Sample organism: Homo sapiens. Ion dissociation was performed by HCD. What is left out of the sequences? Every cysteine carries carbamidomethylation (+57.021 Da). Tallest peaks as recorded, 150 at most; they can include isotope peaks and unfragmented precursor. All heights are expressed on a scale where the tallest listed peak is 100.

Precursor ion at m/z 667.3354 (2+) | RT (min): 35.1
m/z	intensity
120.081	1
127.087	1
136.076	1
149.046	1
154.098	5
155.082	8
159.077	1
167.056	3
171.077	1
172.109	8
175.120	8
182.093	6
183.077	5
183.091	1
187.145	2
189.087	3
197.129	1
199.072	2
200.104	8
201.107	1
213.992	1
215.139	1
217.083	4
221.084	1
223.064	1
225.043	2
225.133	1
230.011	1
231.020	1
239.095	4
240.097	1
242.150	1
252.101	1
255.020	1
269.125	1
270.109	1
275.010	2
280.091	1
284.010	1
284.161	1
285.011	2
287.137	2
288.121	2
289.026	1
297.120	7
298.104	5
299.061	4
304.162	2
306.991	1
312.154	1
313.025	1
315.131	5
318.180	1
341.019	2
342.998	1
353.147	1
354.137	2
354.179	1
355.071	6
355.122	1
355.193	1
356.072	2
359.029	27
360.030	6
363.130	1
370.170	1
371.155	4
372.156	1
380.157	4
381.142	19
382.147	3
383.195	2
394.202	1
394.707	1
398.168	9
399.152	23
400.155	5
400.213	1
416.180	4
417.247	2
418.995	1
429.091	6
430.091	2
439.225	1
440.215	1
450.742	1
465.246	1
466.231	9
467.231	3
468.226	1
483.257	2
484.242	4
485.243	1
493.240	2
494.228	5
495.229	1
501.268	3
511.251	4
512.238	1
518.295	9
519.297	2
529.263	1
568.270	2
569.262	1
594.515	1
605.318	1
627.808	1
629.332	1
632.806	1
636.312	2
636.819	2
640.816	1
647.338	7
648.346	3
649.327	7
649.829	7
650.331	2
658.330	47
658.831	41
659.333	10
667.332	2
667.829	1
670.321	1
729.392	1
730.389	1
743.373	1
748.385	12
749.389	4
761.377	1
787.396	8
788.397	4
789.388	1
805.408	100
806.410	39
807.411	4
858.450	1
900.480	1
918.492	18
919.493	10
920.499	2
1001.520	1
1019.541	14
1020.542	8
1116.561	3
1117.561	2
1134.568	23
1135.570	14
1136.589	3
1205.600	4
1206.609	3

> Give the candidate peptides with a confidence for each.
QADTIGTETLER
Confidence: 99%

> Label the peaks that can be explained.
- y1, 175.120
- y2, 304.162
- y3, 417.247
- y4, 518.295
- y5, 647.338
- y6, 748.385
- y7, 805.408
- y8, 918.492
- y9, 1019.541
- y10, 1134.568
- y11, 1205.600
- b2, 200.104
- b3, 315.131
- b4, 416.180
- b5, 529.263
- y4-17, 501.268
- y5-18, 629.332
- y7-18, 787.396
- y7-18^2, 394.202
- y8-18, 900.480
- y8-18^2, 450.742
- y10-18, 1116.561
- b2-18, 182.093
- b2-17, 183.077
- b3-18, 297.120
- b3-17, 298.104
- b4-18, 398.168
- b4-17, 399.152
- b5-18, 511.251
- b5-17, 512.238
- b6-18, 568.270
- b6-17, 569.262
- a2, 172.109
- a3, 287.137
- parent-18^2, 658.330
- parent^2, 667.332
- internal-GT, 159.077
- internal-TI-28, 187.145
- internal-DT-28, 189.087
- internal-TI-18, 197.129
- internal-DT-18, 199.072
- internal-TI, 215.139
- internal-DT, 217.083
- internal-ADT-18, 270.109
- internal-ADT, 288.121
- b2+i, 201.107
- b4-17+i, 400.155
- y4+i, 519.297
- y5+i, 648.346
- parent-18^2+i, 658.831
- parent-18^2+2i, 659.333
- parent^2+i, 667.829
- y6+i, 749.389
- y7-18+i, 788.397
- y7+i, 806.410
- y7+2i, 807.411
- y8+i, 919.493
- y8+2i, 920.499
- y9+i, 1020.542
- y10-18+i, 1117.561
- y10+i, 1135.570
- y11+i, 1206.609

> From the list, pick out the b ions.
b2, b3, b4 and b5.